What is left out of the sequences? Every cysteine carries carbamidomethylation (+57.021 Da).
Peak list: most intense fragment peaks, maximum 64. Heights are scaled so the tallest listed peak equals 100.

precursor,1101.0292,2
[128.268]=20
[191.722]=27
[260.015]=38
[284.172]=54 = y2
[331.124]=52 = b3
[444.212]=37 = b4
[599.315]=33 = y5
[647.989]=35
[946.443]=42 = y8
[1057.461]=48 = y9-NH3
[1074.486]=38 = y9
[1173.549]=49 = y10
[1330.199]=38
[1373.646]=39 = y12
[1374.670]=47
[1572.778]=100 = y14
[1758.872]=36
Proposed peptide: SENLNAAQSLVQMSESIDHK (confidence 0.90)
Modifications: none | Elemental formula: C90H149N27O35S | Share of listed intensity explained: 67% | Bonds covered: 9 of 19 | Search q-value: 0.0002 | Source protein: Uncharacterized protein LOC113503390 (LOC113503390, A0A7E5WL96) | Species: Trichoplusia ni | Stretches of unproven order: S1-N3, N5-A6, A7-Q8, S9-L10, M13-E15, S16-D18, H19-K20

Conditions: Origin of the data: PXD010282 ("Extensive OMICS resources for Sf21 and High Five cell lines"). Species in the dataset: Spodoptera frugiperda and Trichoplusia ni. Conditions of this sample: strain: High Five; material: cells; extract: tryptic peptides, high pH reversed-phase prefractionated; method: MaxQuant Andromeda peak list, HCD FTMS. Proteolytic enzyme: trypsin. Charge deconvolution was applied to those fragments whose charge was readable.